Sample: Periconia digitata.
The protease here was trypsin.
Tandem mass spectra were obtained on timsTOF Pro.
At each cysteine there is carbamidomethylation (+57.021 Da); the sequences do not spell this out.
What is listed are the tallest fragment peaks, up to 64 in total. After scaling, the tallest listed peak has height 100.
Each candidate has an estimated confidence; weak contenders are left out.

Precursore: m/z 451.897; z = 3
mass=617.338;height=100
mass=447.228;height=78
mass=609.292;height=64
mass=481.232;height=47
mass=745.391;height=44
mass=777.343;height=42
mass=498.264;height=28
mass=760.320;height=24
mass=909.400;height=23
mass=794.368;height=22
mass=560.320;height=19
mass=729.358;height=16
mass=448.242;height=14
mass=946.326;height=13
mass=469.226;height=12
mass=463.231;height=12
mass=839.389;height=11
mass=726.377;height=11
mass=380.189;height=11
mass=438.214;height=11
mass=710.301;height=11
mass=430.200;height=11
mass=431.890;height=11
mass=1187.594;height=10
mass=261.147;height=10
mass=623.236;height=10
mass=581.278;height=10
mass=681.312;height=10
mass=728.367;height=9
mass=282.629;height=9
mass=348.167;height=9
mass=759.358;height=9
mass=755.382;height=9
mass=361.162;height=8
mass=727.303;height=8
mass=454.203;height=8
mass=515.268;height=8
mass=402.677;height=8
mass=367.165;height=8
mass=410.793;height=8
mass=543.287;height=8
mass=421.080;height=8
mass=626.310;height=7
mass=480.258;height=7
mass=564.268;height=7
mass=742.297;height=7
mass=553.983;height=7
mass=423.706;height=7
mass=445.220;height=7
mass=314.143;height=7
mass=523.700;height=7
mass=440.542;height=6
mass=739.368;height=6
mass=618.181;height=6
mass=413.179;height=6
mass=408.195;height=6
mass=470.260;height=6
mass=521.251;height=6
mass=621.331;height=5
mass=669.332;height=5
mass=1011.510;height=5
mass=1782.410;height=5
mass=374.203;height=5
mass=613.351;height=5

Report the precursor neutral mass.
Multiplying (m/z − 1.00728) by 3 gives a neutral mass of 1352.669 Da.

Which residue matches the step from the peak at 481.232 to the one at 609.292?
For a gap of 128.060, the match is glutamine (Q), with residue mass 128.059.

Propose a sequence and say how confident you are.
IHETQQGLWNK
Match probability: 99%

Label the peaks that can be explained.
* 314.14 = internal QQG
* 380.19 = b3
* 430.20 = y3-NH3
* 445.22 = b8-H2O(2+)
* 447.23 = y3
* 463.23 = b4-H2O
* 481.23 = b4
* 543.29 = y4-NH3
* 560.32 = y4
* 609.29 = b5
* 617.34 = y5
* 728.37 = y6-NH3
* 745.39 = y6
* 777.34 = b7-NH3
* 794.37 = b7

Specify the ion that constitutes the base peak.
The annotation at m/z 617.338 is y5, which stands for the last 5 residues (GLWNK), charge 1+.

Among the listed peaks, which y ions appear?
y3, y4, y5 and y6.

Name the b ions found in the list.
b3, b4, b5 and b7.